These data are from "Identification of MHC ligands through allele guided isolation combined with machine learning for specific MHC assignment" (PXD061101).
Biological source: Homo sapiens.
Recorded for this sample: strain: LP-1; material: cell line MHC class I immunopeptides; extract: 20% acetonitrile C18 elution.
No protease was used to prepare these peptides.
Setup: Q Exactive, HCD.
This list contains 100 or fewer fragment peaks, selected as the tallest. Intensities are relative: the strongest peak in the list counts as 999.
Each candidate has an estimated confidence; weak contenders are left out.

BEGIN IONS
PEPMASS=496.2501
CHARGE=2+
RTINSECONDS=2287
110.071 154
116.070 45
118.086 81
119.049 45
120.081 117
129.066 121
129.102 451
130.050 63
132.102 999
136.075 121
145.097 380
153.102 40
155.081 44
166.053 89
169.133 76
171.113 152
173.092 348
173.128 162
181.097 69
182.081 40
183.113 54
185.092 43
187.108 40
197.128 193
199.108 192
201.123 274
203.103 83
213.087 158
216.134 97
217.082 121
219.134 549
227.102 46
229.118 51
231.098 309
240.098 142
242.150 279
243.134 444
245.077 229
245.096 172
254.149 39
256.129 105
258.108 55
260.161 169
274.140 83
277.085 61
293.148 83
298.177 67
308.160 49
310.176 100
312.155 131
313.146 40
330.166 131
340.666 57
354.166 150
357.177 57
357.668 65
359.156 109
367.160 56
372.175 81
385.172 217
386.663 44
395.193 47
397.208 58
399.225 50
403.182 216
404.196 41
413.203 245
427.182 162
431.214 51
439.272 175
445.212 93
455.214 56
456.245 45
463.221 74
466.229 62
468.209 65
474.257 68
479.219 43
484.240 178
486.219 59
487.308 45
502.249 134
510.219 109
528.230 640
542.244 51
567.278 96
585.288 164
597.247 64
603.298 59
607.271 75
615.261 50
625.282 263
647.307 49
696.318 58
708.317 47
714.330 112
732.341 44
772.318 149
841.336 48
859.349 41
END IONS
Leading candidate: TATEVTEQL
Probability correct: 99%
Modified residues: none; Monoisotopic mass: 990.4870 Da; Matched intensity: 35%; Measured neutral mass: 990.486 Da; Order taken from the database: T1-A2
Fragment annotation:
- y1, 132.102
- y2, 260.161
- b2, 173.092
- b3, 274.140
- b4, 403.182
- b5, 502.249
- b6, 603.298
- b7, 732.341
- y2-H2O, 242.150
- y2-NH3, 243.134
- y3-NH3, 372.175
- b2-H2O, 155.081
- b3-H2O, 256.129
- b4-H2O, 385.172
- b5-H2O, 484.240
- b6-H2O, 585.288
- b7-H2O, 714.330
- a2, 145.097
- a5, 474.257
- int. TEV-H2O, 312.155
- int. TEV, 330.166
- int. TEQ, 359.156
- int. TEVT, 431.214
Probably mixed in: TPVDDPM(ox)SL/2 at m/z 495.73, with b2 199.108, y2 219.134, b3 298.177, b4 413.203, y4 463.221, b5 528.230, b6 625.282, b7 772.318, b8 859.349